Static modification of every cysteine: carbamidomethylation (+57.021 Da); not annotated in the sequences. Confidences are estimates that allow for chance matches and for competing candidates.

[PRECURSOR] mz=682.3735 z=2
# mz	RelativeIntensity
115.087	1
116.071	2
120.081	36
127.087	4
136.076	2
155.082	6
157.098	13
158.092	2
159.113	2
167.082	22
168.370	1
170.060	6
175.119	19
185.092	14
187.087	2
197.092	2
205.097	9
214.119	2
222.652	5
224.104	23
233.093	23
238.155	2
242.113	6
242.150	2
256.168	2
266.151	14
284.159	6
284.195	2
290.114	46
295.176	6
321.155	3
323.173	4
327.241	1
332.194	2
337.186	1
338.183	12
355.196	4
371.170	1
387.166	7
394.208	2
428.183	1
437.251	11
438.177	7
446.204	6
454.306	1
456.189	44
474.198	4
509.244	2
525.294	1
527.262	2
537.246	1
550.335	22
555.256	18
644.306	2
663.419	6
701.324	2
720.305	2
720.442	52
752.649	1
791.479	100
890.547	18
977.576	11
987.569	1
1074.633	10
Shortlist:
1. (+27.99)-GFGPSVAGIIVYR (very likely, 90%)
Chemical formula: C64H98N16O17; Monoisotopic mass: 1362.7296 Da; Mass error: +2.1 ppm; Explained intensity: 90%; Cleavages seen: 11 of 12; Neutral mass: 1362.732 Da; Stretches of unproven order: G1-F2
Fragment matches: 120.081: F immonium | 127.087: int. GP-28 | 136.076: Y immonium | 155.082: int. GP | 157.098: int. PS-28 | 158.092: y1-17 | 167.082: int. PS-18 | 175.119: y1 | 185.092: int. PS | 205.097: a2 | 224.104: int. GPS-18 | 233.093: b2 | 242.113: int. GPS | 242.150: int. AGI | 266.151: int. PSV-18 | 284.159: int. PSV | 284.195: int. GII | 290.114: b3 | 321.155: y2-17 | 338.183: y2 | 355.196: int. PSVA | 387.166: b4 | 437.251: y3 | 446.204: a5 | 456.189: b5-18 | 474.198: b5 | 550.335: y4 | 555.256: b6-18 | 644.306: b7 | 663.419: y5 | 701.324: b8 | 720.442: y6 | 791.479: y7 | 890.547: y8 | 977.576: y9 | 1074.633: y10

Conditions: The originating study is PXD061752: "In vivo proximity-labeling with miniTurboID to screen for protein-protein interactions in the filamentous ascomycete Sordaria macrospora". The sample was sourced from Sordaria macrospora. Conditions of this sample: material: mycelium, biotin affinity-enriched proteins; medium: Biomalt maize medium. Digestion protease: trypsin. Run on Q Exactive HF. The software merged each recognised isotope cluster into one peak at charge 1.